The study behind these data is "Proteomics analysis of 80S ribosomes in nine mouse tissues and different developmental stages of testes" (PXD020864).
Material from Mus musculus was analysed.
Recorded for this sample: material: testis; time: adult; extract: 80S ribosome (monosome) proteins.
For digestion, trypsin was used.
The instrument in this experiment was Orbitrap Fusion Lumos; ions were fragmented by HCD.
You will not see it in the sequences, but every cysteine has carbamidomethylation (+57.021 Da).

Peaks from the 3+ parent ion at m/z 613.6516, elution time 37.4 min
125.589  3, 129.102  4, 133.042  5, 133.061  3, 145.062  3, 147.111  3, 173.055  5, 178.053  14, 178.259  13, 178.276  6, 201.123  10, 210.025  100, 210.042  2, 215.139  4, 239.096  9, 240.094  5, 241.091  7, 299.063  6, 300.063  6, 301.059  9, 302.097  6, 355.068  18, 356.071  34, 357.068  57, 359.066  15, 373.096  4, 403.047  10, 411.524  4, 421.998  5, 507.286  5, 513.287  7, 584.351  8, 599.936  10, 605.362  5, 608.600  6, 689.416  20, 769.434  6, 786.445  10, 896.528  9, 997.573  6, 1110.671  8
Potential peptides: {"DGECPAVITPSKPLAQR": 0.99}
Elemental formula: C78H131N23O26S
Mass error: -1.4 ppm
Bond coverage: 8 of 16
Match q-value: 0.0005
Protein: Choline transporter-like protein 2 (Slc44a2, Q8BY89)
Location: 155-171
Taxon: Mus musculus
Precursor neutral mass: 1837.933 Da
Assigned peaks:
125.589  3 "unassigned", 129.102  4 "unassigned", 133.042  5 "Imm-C(cam)", 133.061  3 "unassigned", 145.062  3 "a2", 147.111  3 "unassigned", 173.055  5 "b2", 178.053  14 "unassigned", 178.259  13 "unassigned", 178.276  6 "unassigned", 201.123  10 "unassigned", 210.025  100 "unassigned", 210.042  2 "unassigned", 215.139  4 "unassigned", 239.096  9 "unassigned", 240.094  5 "unassigned", 241.091  7 "unassigned", 299.063  6 "unassigned", 300.063  6 "unassigned", 301.059  9 "unassigned", 302.097  6 "b3", 355.068  18 "unassigned", 356.071  34 "unassigned", 357.068  57 "unassigned", 359.066  15 "unassigned", 373.096  4 "unassigned", 403.047  10 "unassigned", 411.524  4 "unassigned", 421.998  5 "unassigned", 507.286  5 "unassigned", 513.287  7 "y14+++", 584.351  8 "y5", 599.936  10 "unassigned", 605.362  5 "y11++", 608.600  6 "unassigned", 689.416  20 "y13++", 769.434  6 "y14++", 786.445  10 "unassigned", 896.528  9 "y8", 997.573  6 "y9", 1110.671  8 "y10"